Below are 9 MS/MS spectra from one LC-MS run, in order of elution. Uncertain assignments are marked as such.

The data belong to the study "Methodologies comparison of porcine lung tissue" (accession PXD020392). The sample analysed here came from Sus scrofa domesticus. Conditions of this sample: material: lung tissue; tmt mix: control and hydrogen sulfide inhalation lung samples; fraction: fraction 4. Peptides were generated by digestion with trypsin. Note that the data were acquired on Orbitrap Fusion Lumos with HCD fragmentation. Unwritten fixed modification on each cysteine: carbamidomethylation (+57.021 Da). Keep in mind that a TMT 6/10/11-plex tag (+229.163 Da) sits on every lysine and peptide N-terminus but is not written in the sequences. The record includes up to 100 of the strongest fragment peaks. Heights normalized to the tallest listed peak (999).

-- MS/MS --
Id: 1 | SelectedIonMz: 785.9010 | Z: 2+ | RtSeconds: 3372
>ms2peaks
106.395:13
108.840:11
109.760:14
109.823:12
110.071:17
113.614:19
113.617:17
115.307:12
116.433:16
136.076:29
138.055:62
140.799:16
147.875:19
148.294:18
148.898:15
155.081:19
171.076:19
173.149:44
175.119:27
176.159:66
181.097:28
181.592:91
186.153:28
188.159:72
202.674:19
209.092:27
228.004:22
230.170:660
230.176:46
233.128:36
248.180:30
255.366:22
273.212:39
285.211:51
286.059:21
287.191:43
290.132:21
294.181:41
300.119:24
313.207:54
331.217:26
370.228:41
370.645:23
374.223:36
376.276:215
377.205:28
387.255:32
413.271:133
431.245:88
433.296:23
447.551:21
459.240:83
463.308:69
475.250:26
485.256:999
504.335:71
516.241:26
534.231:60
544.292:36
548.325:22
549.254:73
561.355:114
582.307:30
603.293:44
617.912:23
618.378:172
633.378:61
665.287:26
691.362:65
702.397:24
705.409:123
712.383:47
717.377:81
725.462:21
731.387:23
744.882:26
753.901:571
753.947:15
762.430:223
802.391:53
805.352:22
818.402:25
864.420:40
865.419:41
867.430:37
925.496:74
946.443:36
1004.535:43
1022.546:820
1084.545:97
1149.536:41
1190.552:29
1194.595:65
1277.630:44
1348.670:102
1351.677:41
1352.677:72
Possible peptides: none found

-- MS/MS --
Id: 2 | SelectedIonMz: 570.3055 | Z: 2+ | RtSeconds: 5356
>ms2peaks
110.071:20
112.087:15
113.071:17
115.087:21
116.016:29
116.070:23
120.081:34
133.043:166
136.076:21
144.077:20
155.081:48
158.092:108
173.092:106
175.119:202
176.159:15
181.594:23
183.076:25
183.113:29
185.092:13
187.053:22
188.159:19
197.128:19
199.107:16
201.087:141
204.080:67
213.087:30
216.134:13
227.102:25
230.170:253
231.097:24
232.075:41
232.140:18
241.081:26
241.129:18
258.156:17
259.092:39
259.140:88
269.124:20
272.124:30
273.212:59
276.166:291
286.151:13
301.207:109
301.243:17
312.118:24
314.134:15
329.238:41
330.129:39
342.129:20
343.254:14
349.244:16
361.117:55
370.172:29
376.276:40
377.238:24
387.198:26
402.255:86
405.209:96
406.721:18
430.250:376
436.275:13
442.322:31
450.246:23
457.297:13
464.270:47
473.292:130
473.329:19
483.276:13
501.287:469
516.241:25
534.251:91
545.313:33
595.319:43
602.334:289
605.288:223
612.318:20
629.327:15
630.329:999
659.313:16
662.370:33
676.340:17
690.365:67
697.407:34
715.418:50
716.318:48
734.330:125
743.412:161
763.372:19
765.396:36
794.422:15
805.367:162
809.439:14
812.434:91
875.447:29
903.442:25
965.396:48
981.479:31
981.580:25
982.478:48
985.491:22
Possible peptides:
1. FSPEFQR 0.35
Interpreted peaks: 112.087 [imm R-NH3], 120.081 [imm F], 158.092 [y1-NH3], 175.119 [y1], 230.170 [intact tag], 286.151 [y2-NH3], 349.244 [a1], 377.238 [b1], 436.275 [a2], 450.246 [y3], 464.270 [b2], 659.313 [y5-NH3], 662.370 [a4], 676.340 [y5], 690.365 [b4], 763.372 [y6]
Looks chimeric with: AEAELCAEAEETR (3+), giving 276.166 [y2], 405.209 [y3], 430.250 [b2], 501.287 [b3], 534.251 [y4], 605.288 [y5], 630.329 [b4], 734.330 [y6], 743.412 [b5], 805.367 [y7], 903.442 [b6], 965.396 [y8]

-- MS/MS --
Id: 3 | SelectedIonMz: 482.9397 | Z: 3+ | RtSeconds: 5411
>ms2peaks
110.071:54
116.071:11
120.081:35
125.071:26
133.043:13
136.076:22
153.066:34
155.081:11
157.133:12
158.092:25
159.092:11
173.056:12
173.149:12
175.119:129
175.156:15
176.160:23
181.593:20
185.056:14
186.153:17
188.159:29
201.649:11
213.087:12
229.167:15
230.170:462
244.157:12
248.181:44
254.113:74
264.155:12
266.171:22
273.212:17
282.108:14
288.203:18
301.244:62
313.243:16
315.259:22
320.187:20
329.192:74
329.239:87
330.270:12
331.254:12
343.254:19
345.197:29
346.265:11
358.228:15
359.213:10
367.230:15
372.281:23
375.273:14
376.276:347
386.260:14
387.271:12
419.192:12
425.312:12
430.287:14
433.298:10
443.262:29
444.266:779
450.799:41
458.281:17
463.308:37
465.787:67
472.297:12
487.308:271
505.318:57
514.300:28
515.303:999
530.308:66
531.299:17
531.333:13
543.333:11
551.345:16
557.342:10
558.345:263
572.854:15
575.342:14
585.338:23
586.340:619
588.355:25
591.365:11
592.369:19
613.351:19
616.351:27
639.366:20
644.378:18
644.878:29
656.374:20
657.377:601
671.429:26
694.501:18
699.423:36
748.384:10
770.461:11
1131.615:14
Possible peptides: no confident match

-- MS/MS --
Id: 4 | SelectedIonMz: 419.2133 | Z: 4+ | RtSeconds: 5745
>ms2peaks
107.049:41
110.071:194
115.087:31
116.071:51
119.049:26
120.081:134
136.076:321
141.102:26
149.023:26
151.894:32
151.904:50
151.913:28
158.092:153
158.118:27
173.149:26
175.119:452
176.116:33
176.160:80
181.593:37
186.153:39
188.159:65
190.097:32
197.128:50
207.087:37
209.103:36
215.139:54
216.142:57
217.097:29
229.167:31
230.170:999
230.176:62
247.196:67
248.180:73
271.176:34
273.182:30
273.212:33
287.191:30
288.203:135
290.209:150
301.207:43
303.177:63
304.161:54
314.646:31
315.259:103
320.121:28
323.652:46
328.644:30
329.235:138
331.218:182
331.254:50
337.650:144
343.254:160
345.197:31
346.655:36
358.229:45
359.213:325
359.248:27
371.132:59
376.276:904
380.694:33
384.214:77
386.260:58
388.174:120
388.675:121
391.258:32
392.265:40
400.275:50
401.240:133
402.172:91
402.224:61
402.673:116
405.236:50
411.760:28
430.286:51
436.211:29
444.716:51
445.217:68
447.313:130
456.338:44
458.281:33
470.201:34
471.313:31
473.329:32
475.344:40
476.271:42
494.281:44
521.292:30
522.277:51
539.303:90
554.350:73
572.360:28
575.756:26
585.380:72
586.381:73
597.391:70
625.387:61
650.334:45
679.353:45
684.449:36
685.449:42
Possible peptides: no confident match

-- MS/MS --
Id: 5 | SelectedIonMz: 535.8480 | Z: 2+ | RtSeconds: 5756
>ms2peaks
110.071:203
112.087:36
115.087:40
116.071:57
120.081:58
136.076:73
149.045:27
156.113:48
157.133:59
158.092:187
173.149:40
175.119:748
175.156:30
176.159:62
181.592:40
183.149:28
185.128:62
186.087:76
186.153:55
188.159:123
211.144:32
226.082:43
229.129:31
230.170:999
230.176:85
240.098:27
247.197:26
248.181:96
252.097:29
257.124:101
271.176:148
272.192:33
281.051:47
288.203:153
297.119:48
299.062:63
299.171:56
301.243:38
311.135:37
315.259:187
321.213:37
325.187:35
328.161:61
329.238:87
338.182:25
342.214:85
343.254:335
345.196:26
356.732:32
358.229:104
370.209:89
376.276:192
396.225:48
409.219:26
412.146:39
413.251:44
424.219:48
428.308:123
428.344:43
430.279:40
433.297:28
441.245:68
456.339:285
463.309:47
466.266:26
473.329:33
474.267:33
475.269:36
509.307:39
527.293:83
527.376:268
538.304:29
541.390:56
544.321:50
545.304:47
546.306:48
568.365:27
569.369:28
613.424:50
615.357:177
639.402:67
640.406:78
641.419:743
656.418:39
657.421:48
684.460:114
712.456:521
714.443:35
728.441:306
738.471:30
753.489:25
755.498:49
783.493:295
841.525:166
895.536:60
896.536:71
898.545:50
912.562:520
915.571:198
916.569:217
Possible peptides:
1. LLANAALR 0.95
Interpreted peaks: 112.087 [imm R-NH3], 157.133 [int(LA-CO)], 158.092 [y1-NH3], 175.119 [y1], 185.128 [int(LA)], 186.087 [int(AN)], 230.170 [intact tag], 257.124 [int(ANA)], 271.176 [y2-NH3], 288.203 [y2], 299.171 [int(LAN)], 315.259 [a1], 328.161 [int(ANAA)], 342.214 [y3-NH3], 343.254 [b1], 370.209 [int(LANA)], 413.251 [y4-NH3], 428.344 [a2], 430.279 [y4], 456.339 [b2], 527.293 [y5-NH3], 527.376 [b3], 544.321 [y5], 613.424 [a4], 615.357 [y6], 641.419 [b4], 684.460 [a5], 712.456 [b5], 728.441 [y7], 755.498 [a6], 783.493 [b6]

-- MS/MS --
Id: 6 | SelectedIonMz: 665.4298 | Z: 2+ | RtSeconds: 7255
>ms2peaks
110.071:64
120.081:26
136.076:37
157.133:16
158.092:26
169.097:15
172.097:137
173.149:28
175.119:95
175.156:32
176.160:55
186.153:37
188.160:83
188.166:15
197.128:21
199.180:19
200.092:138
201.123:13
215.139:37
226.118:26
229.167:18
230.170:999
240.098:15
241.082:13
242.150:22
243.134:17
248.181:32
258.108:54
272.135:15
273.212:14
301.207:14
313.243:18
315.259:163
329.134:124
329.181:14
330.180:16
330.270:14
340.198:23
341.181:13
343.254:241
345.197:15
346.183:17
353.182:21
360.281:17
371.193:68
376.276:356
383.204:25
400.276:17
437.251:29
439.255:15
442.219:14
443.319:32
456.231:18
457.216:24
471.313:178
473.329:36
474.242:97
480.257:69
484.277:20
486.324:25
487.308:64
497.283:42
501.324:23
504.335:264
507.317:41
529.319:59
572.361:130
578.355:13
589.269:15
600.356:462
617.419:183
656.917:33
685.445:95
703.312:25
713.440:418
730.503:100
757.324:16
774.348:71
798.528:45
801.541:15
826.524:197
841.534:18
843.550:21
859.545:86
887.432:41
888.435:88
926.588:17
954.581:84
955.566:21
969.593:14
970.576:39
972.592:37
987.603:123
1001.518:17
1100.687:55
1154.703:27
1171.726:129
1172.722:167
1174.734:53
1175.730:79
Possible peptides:
1. LQELIQK 0.85
Interpreted peaks: 215.139 [int(EL-CO)], 230.170 [intact tag], 240.098 [int(QE-H2O)], 242.150 [int(IQ)], 243.134 [int(EL)], 258.108 [int(QE)], 315.259 [a1], 343.254 [b1], 353.182 [int(QEL-H2O)], 371.193 [int(QEL)], 376.276 [y1], 443.319 [a2], 471.313 [b2], 484.277 [int(QELI)], 486.324 [y2-H2O], 487.308 [y2-NH3], 504.335 [y2], 572.361 [a3], 600.356 [b3], 617.419 [y3], 656.917 [prec-NH3++], 685.445 [a4], 713.440 [b4], 730.503 [y4], 798.528 [a5], 826.524 [b5], 841.534 [y5-H2O], 859.545 [y5], 926.588 [a6], 954.581 [b6], 969.593 [y6-H2O], 970.576 [y6-NH3], 987.603 [y6]

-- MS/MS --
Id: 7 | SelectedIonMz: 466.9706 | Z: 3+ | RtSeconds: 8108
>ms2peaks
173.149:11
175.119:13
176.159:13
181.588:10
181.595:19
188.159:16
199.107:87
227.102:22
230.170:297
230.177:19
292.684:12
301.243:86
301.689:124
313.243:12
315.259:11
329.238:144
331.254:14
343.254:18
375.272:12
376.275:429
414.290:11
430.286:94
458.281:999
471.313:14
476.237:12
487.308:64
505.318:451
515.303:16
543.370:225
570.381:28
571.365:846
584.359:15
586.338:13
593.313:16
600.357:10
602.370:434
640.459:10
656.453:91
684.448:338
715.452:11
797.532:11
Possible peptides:
1. VELLLPEK 0.95
Interpreted peaks: 199.107 [int(PE-CO)], 227.102 [int(PE)], 230.170 [intact tag], 292.684 [y3-H2O++], 301.243 [a1], 301.689 [y3++], 329.238 [b1], 376.275 [y1], 430.286 [a2], 458.281 [b2], 471.313 [y6++], 487.308 [y2-H2O], 505.318 [y2], 543.370 [a3], 571.365 [b3], 584.359 [y3-H2O], 602.370 [y3], 656.453 [a4], 684.448 [b4], 715.452 [y4], 797.532 [b5]

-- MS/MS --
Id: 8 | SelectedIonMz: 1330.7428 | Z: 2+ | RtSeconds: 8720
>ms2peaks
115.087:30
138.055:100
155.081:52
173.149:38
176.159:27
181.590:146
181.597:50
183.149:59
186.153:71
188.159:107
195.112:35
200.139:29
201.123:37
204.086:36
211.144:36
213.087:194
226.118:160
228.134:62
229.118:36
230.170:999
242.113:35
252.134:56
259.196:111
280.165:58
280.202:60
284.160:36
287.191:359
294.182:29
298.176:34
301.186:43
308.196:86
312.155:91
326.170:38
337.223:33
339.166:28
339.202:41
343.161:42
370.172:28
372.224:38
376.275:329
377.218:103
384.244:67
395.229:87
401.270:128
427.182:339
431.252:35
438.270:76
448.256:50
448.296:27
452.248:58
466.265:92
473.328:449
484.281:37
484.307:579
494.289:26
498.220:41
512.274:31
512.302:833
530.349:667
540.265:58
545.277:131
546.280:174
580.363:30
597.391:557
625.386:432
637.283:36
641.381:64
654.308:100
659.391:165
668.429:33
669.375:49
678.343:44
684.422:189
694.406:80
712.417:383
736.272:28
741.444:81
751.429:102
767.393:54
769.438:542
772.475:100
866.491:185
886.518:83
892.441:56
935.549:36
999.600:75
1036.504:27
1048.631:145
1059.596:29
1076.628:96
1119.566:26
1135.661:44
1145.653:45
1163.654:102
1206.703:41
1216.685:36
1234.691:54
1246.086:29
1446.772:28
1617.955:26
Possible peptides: unassigned
Some peaks fit a peptide that may have been co-isolated: GPQLSGPPISAPDVDLNLEGPK (2+), giving 376.275 [y1], 384.244 [b2], 473.328 [y2], 512.302 [b3], 530.349 [y3], 625.386 [b4], 659.391 [y4], 712.417 [b5], 769.438 [b6], 772.475 [y5], 866.491 [b7], 886.518 [y6], 999.600 [y7], 1076.628 [b9], 1234.691 [b11], 1446.772 [b13]

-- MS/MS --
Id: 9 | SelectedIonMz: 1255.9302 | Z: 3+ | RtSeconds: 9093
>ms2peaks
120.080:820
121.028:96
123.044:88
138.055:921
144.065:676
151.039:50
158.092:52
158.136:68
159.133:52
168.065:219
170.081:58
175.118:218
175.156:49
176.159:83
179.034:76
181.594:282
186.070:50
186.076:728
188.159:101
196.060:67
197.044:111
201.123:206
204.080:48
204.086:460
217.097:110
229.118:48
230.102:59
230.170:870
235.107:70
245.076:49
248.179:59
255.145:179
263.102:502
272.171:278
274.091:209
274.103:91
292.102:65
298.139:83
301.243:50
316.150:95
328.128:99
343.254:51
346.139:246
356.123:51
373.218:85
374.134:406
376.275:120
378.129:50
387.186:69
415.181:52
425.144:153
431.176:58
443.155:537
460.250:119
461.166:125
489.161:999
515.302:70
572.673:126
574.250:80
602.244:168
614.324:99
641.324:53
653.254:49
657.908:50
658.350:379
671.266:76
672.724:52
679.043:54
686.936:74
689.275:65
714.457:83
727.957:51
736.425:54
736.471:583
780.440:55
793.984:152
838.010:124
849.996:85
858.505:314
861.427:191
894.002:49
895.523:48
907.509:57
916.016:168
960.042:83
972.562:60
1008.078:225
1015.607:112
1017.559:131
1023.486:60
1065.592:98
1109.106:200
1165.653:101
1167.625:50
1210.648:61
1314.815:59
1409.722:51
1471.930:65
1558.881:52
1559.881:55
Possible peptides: unknown